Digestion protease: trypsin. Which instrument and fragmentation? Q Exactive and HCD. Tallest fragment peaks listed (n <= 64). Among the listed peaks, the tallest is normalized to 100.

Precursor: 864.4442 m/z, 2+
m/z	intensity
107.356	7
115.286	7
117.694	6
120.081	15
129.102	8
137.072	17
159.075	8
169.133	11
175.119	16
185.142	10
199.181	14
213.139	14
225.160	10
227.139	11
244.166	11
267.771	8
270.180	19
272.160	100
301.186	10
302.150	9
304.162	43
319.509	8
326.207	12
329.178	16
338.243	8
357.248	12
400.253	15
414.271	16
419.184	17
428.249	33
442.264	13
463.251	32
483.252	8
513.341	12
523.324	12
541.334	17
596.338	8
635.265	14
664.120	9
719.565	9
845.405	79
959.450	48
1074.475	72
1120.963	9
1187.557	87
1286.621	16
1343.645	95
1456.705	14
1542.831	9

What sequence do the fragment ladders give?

Precursor: m/z 864.4442; charge: 2+; neutral mass: 1726.874 Da.

y-ion ladder, read starting at the C-terminus, from H2O plus a proton (19.018):
y1 175.119: +156.101 = R
y2 304.162: +129.043 = E
y3 419.184: +115.022 = D
y5 635.265: +216.081 = a gap that may be D + T, or E + S (this step gives no order)
y7 845.405: +210.140 = a gap that may be L/I + P (this step gives no order)
y8 959.450: +114.045 = N
y9 1074.475: +115.025 = D
y10 1187.557: +113.082 = L/I
y11 1286.621: +99.064 = V
y12 1343.645: +57.024 = G
Last y -> MH+ (whole peptide): 384.24 = a gap, left open

b ions in order from the N-terminus, measured from a proton (1.007):
b2 159.075: +158.068 = a gap that may be A + S, or G + T (this step gives no order)
b3 272.160: +113.085 = L/I
b5 442.264: +170.104 = a gap that may be A + V, or G + L/I (this step gives no order)
b6 541.334: +99.070 = V

From b 272.160, y 1343.645 and the neutral mass: 113.08 = L/I

These singly charged ions give only part of the sequence: [158.068]LLGVLDN[210.140][216.081]DER. Mass does not tell L from I, so L stands for either.

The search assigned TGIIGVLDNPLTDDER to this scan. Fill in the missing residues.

158.068 Da is TG, whose residues add up to 158.069.
210.140 Da is PL, whose residues add up to 210.137.
216.081 Da is TD, whose residues add up to 216.075.
Its calculated mass is 1726.874 Da, and the precursor gives 1726.874.

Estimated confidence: 0.99
Marked peaks:
- b3, 272.160
- y12, 1343.645
- y10, 1187.557
- y7, 845.405
- y9, 1074.475
- y8, 959.450
- y2, 304.162
- internal IGV, 270.180
- b6, 541.334
- y3, 419.184
- y11, 1286.621
- y1, 175.119
- a5, 414.271
- y5, 635.265
- y13, 1456.705
- b5, 442.264
- b6-18, 523.324
- a6, 513.341
- a3, 244.166
- b2, 159.075